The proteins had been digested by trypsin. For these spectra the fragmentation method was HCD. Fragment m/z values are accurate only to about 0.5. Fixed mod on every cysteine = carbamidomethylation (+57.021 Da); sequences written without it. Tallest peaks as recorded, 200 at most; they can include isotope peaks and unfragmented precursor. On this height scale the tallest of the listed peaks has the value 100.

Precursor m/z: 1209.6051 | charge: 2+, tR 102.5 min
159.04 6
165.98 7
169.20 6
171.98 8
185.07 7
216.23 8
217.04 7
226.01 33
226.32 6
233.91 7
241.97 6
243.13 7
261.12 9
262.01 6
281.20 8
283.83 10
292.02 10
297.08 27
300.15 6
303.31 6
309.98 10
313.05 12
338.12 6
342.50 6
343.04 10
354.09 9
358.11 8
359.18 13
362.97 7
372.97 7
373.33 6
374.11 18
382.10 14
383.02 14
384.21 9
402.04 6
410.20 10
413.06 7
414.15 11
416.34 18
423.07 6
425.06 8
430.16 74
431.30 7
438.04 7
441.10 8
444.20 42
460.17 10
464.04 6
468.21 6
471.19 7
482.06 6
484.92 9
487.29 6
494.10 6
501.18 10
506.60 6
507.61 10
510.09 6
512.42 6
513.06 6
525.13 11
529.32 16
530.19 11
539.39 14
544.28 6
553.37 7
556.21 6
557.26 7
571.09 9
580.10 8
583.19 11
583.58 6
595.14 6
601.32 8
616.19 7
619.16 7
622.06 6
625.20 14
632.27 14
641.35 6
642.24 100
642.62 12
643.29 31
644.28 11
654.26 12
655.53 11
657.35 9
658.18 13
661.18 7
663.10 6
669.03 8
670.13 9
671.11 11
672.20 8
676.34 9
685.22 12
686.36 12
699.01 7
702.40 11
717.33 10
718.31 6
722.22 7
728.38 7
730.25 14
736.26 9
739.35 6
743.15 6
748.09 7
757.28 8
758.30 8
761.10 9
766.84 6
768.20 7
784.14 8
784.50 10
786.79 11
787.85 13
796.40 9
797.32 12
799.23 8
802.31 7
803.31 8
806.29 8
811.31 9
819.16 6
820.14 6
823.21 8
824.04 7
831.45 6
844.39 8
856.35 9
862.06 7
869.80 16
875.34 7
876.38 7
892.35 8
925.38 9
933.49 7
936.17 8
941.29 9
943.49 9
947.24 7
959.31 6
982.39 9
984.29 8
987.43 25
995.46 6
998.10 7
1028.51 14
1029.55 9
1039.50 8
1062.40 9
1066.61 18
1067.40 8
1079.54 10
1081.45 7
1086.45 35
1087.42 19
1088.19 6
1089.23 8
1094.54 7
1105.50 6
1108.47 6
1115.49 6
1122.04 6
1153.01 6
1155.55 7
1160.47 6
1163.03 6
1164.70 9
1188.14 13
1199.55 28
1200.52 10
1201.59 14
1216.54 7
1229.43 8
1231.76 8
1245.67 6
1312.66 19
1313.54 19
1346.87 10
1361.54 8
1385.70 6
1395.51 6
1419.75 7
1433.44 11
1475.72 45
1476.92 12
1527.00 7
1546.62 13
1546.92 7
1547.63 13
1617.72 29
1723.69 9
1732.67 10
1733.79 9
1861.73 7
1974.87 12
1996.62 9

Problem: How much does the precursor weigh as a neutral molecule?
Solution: With 1.00728 as the proton mass, (m/z − 1.00728) × 2 = 2417.196 Da.

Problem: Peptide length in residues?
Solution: Number of residues: 22.

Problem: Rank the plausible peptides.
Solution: {"FPQALEDAAYILVMVDPDAPSR": "99%"}

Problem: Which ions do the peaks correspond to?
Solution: 359.18 = y3 | 430.16 = y4 | 431.30 = y4 isotope | 444.20 = b4 | 529.32 = a5 | 557.26 = b5 | 625.20 = y6-NH3 | 642.24 = y6 | 686.36 = b6 | 739.35 = y7-H2O | 757.28 = y7 | 844.39 = a8 | 856.35 = y8 | 925.38 = b9-H2O | 943.49 = b9 | 987.43 = y9 | 1086.45 = y10 | 1087.42 = y10 isotope | 1199.55 = y11 | 1312.66 = y12 | 1313.54 = y12 isotope | 1475.72 = y13 | 1476.92 = y13 isotope | 1546.62 = y14 | 1617.72 = y15 | 1732.67 = y16 | 1733.79 = y16 isotope | 1974.87 = y18

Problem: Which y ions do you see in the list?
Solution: y3, y4, y6, y7, y8, y9, y10, y11, y12, y13, y14, y15, y16 and y18.